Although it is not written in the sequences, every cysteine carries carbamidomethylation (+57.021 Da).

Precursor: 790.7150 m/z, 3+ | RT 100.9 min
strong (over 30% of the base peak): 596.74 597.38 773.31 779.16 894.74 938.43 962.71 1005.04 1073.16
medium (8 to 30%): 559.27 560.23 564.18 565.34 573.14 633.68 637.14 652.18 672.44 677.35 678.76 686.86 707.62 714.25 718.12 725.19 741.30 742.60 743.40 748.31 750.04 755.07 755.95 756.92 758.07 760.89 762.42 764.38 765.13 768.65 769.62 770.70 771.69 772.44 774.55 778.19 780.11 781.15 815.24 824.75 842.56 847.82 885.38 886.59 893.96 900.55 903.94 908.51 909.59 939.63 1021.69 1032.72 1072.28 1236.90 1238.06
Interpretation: LIDDMVAQAMKSEGGFIWACK 99%
PTMs: only the fixed ones | Matched intensity: 12% | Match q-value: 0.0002 | From protein: Isocitrate dehydrogenase [NADP] cytoplasmic (Idh1, O88844) | Observed mass: 2369.123 Da | Order not fixed by the main ion series: L1-V6, A7-E13, G14-F16, W18-A19, C20-K21
Matched peaks:
m/z 564.18: y4
m/z 677.35: y5 +I
m/z 938.43: y8 +GGF
m/z 842.56: y15++
m/z 903.94: b17++
m/z 1032.72: b19++ +WA
m/z 565.34: y4 isotope

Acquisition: The sample derives from Mus musculus. Conditions of this sample: strain: C57BL/6J; material: soleus muscle; treatment: hypergravity. Proteins were digested with trypsin. Instrument for these spectra: LTQ Orbitrap Elite. Fragment masses are of low resolution, good to about 0.5 m/z.